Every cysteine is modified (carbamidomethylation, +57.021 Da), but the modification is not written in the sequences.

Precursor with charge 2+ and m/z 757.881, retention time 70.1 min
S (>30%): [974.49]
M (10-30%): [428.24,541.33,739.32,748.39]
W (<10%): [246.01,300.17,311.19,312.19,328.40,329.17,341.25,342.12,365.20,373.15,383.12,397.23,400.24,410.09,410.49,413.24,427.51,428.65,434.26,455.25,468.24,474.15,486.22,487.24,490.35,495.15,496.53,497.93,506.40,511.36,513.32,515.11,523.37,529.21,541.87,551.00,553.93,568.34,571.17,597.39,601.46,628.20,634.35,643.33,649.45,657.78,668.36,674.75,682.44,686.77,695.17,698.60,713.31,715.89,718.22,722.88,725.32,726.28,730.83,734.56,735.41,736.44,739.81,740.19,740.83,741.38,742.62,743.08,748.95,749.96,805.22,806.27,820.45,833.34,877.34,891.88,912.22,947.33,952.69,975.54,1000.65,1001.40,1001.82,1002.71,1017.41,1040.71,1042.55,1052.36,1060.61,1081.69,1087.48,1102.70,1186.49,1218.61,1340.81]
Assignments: 329.17 = b3+, 400.24 = a4+, 428.24 = b4+, 434.26 = y3+, 513.32 = a5+, 523.37 = b5-H2O+, 541.33 = b5+, 634.35 = y5+, 657.78 = y12++, 748.39 = precursor-H2O++, 877.34 = y8+, 974.49 = y9+, 975.54 = y9+ 13C, 1081.69 = b11+, 1087.48 = y10+
Peptide candidates:
- SLQVIPGGEAEQMR - confident
PTMs: none
Matched intensity: 52%
Source protein: Acyltransferase (AB1Y20_012001, A0AB34IM79)
Measured neutral mass: 1513.747 Da

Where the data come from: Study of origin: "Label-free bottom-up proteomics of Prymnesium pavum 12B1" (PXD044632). Species: Prymnesium parvum. Conditions of this sample: strain: 12B1; material: lyophilized cell pellet; extract: tryptic peptides (urea/SDS lysate). Enzyme: trypsin. Instrument: Orbitrap Fusion (fragmentation by CID). Low-resolution MS/MS; allow 0.5 m/z on fragment masses.